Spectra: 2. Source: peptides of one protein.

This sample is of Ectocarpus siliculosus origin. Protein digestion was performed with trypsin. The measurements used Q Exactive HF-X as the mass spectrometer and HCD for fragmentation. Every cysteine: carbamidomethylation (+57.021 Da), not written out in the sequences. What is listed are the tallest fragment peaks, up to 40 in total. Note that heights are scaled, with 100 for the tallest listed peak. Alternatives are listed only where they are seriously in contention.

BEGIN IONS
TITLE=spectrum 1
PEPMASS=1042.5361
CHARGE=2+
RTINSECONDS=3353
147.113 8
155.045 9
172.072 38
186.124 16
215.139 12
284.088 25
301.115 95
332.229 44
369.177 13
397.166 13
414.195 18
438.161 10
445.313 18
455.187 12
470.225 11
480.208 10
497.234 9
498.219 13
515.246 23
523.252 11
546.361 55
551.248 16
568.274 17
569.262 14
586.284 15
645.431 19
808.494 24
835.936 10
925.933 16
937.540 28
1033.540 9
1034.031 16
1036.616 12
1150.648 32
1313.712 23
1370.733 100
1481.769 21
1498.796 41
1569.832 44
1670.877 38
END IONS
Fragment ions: 147.113 (y1) | 332.229 (y3) | 445.313 (y4) | 546.361 (y5) | 645.431 (y6) | 808.494 (y7) | 937.540 (y8) | 1150.648 (y10) | 1313.712 (y11) | 1370.733 (y12) | 1498.796 (y13) | 1569.832 (y14) | 1670.877 (y15) | 835.936 (y15++) | 172.072 (b2) | 301.115 (b3) | 414.195 (b4) | 515.246 (b5) | 586.284 (b6) | 1481.769 (y13-NH3) | 155.045 (b2-NH3) | 284.088 (b3-NH3) | 497.234 (b5-H2O) | 498.219 (b5-NH3) | 568.274 (b6-H2O) | 569.262 (b6-NH3) | 1033.540 (parent-H2O++) | 1034.031 (parent-NH3++) | 186.124 (GK internal) | 215.139 (LT internal)
Matches:
1. GNELTAQGYNVEYVTIGKK (confident)

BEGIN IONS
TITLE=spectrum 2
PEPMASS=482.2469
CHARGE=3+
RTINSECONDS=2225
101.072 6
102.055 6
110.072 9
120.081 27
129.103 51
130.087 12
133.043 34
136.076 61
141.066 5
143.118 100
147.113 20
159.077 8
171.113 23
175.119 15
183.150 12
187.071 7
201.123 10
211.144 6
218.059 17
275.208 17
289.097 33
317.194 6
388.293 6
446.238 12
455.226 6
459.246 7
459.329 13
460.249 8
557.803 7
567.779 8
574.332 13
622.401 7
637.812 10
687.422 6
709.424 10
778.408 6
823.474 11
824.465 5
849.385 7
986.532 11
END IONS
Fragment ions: 147.113 (y1) | 275.208 (y2) | 388.293 (y3) | 459.329 (y4) | 709.424 (y6) | 823.474 (y7) | 986.532 (y8) | 557.803 (y10++) | 637.812 (y11++) | 171.113 (b2) | 129.103 (y1-H2O) | 130.087 (y1-NH3) | 143.118 (a2) | 218.059 (CG internal) | 289.097 (CGA internal) | 133.043 (imm. C(cam)) | 136.076 (imm. Y)
Matches:
1. GLCGAYNSYAIKK (confident)

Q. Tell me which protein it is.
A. ATP synthase gamma chain, chloroplastic (ATP, D8LBF0).

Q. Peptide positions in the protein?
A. GLCGAYNSYAIKK (143-155), GNELTAQGYNVEYVTIGKK (160-178).

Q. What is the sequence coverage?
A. Residue count: 32 covered of 376 total (9%).